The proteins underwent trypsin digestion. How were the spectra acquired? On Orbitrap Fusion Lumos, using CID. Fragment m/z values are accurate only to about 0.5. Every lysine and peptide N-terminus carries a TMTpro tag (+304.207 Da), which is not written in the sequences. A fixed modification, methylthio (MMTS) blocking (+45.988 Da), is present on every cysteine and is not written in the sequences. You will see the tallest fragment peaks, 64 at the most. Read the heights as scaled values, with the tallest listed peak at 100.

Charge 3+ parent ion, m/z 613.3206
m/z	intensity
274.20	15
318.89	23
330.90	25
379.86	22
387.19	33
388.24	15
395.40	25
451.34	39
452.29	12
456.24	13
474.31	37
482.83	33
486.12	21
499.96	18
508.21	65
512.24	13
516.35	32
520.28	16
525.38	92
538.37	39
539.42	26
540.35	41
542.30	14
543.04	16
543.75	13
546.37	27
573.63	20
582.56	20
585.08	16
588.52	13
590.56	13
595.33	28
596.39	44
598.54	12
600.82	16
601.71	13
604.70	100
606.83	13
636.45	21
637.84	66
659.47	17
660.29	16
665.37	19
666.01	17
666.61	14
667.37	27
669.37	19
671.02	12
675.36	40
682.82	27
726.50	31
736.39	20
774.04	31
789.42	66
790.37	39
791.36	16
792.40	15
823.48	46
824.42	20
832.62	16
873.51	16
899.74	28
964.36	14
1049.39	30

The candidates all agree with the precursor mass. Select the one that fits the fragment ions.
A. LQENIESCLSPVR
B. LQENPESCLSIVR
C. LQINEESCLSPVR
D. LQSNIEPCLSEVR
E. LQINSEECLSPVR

B (LQENPESCLSIVR).

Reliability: firm, 99%
Peaks accounted for:
* 525.38 = y9++
* 789.42 = b4+
* 508.21 = b6++
* 823.48 = y7+
* 675.36 = b3+
* 790.37 = b4+ M+1
* 474.31 = y4+
* 387.19 = y3+
* 726.50 = b10++
* 774.04 = b11-H2O++
* 1049.39 = y9+
* 546.37 = b2+
* 682.82 = b9++
* 582.56 = y10++
* 736.39 = y6+
* 824.42 = y7+ M+1
* 832.62 = b12++
* 274.20 = y2+
* 456.24 = y4-H2O+